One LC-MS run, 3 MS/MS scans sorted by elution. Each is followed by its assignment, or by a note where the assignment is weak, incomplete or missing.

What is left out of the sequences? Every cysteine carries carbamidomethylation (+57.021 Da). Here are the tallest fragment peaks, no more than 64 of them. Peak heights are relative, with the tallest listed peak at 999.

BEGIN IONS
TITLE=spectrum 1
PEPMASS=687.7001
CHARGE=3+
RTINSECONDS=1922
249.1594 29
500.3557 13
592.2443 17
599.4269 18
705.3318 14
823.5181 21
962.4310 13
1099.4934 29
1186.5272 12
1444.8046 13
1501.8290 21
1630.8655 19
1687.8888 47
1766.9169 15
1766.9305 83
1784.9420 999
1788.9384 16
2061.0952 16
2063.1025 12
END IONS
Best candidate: YIPGEGHNLQEHSVVLIR (0.90)
Mods: none | Bonds covered: 8 of 17 | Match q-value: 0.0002 | Protein: Small ribosomal subunit protein uS12 (rpsL, B8H416) | Taxon: Caulobacter vibrioides
Peak annotations:
| m/z | ion |
|---|---|
| 1784.9420 | y16 |
| 1766.9305 | y16-H2O |
| 1687.8888 | y15 |
| 249.1594 | a2 |
| 1501.8290 | y13 |
| 823.5181 | y7 |
| 1630.8655 | y14 |
| 599.4269 | y5 |
| 592.2443 | int(PGEGHN) |
| 2061.0952 | p |
| 1444.8046 | y12 |
| 500.3557 | y4 |

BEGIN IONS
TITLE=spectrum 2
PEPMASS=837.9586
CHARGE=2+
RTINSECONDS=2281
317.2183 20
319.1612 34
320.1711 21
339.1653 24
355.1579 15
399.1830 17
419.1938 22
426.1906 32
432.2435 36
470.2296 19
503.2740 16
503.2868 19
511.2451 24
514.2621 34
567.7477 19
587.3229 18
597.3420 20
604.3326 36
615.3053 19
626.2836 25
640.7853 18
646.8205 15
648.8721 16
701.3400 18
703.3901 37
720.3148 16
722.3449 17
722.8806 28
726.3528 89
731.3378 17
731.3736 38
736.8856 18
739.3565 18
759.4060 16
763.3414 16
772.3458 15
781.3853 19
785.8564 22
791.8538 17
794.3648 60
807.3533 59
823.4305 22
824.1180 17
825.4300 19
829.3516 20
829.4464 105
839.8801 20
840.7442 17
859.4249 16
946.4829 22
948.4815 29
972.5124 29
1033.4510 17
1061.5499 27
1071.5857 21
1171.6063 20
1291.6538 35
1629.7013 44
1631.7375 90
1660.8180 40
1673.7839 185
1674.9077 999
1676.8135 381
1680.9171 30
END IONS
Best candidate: unassigned

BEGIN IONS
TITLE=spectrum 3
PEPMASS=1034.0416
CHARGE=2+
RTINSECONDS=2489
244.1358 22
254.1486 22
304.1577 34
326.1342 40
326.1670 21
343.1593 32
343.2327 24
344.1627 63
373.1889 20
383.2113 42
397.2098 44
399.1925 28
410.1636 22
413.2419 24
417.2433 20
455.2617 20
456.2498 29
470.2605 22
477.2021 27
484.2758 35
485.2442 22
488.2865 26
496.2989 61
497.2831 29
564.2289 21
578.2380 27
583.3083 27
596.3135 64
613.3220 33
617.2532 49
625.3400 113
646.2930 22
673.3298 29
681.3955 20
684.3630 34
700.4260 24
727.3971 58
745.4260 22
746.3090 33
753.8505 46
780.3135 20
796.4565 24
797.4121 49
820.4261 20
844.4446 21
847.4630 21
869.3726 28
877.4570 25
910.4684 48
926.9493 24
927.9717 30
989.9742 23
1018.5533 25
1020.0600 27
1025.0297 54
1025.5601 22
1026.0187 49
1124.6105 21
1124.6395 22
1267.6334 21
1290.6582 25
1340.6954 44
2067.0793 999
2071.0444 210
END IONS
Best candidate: VN[Deamidated]QIGTLSETIDAVELAHR (0.55); VNQ[Deamidated]IGTLSETIDAVELAHR (0.30)
Protein: Enolase (eno, B8GW68) | Taxon: Caulobacter vibrioides
Peak annotations (first sequence):
| m/z | ion |
|---|---|
| 2067.0793 | p |
| 625.3400 | y5 |
| 596.3135 | b6-H2O |
| 496.2989 | y4 |
| 727.3971 | b7 |
| 1025.0297 | p-H2O 2+ |
| 797.4121 | b8-NH3 |
| 910.4684 | y8 |
| 1340.6954 | y12 |
| 383.2113 | y3 |
| 326.1342 | b3-NH3 |
| 343.1593 | b3 |
| 456.2498 | b4 |
| 413.2419 | int(AVEL) |
| 1124.6105 | y10 |

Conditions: The sample was obtained from Caulobacter vibrioides NA1000. Enzyme used for proteolysis: trypsin. For these measurements the instrument was timsTOF Pro.